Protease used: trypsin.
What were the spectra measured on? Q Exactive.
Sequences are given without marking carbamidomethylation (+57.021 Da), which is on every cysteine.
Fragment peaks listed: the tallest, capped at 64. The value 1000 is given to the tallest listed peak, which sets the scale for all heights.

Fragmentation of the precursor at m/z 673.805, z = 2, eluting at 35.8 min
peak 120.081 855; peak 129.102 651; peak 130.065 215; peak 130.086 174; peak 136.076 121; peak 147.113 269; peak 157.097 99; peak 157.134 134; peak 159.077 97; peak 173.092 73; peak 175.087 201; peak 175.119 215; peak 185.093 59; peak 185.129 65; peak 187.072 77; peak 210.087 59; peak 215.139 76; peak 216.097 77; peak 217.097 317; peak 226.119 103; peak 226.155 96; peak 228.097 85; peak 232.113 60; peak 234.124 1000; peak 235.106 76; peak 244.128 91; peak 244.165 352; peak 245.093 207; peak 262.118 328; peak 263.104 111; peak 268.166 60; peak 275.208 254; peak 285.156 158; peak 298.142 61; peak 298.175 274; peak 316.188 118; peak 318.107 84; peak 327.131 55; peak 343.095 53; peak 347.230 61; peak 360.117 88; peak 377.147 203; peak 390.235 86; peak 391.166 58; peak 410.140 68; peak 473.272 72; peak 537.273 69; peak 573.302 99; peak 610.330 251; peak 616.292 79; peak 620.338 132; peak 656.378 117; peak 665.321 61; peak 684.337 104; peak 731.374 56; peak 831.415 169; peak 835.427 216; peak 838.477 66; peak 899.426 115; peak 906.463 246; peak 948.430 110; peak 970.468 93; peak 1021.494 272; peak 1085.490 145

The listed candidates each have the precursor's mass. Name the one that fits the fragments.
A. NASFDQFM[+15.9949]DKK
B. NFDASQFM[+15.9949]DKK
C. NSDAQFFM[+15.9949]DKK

Candidate B: NFDASQFM[+15.9949]DKK.

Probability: 99%
Peak annotations: 234.124 a2+; 120.081 imm(F); 129.102 y1-H2O+; 262.118 b2+; 1021.494 y9-CH4SO+; 147.113 y1+; 275.208 y2+; 906.463 y8-CH4SO+; 835.427 y7-CH4SO+; 245.093 b2-NH3+; 377.147 b3+; 130.086 y1-NH3+; 1085.490 y9+; 620.338 y5-CH4SO+; 899.426 y7+; 684.337 y5+; 970.468 y8+; 360.117 b3-NH3+; 390.235 y3+; 473.272 y4-CH4SO+; 537.273 y4+; 410.140 int(FM[+15.9949]D); 391.166 int(M[+15.9949]DK)